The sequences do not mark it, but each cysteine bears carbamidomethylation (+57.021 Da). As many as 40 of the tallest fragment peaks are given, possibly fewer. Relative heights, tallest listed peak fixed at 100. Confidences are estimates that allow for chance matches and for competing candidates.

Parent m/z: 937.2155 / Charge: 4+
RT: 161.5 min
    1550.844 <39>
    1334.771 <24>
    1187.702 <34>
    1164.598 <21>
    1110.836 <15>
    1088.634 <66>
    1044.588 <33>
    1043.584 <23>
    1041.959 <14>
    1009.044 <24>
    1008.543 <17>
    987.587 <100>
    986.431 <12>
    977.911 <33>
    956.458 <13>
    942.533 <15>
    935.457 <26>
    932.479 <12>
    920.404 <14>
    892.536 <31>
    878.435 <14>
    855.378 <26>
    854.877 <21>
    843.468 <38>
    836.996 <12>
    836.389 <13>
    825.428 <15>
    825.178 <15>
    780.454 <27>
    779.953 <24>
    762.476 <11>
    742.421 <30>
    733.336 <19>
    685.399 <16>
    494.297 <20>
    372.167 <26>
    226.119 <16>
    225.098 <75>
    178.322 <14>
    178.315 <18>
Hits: {"SHFQSLQQHWDANEMDKISEFVTPQLLEFLK": "very likely, 90%"}
Modified residues: none
Calculated mass: 3744.8246 Da
Mass error: +2.2 ppm
Explained intensity: 54%
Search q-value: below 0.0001
Measured neutral mass: 3744.833 Da
Residues the ladder does not order: S1-H2, Q4-Q8, H9-A12, N13-E14, S19-E20, P24-Q25, L26-K31
Explained peaks: 987.587 -> y8, 225.098 -> b2, 1088.634 -> y9, 1550.844 -> y13, 1187.702 -> y10, 977.911 -> b16++, 855.378 -> b14++ 13C, 372.167 -> b3, 1334.771 -> y11, 854.877 -> b14++, 494.297 -> y8++, 733.336 -> b12++, 226.119 -> internal PQ, 920.404 -> b15++, 1041.959 -> b17++, 956.458 -> b8, 762.476 -> y6

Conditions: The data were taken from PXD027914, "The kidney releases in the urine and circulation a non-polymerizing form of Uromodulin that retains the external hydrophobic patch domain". The sample: organism: Homo sapiens; method: Orbitrap Fusion Lumos, trypsin digest, EThcD. Digest: trypsin. Fragmentation was done with HCD.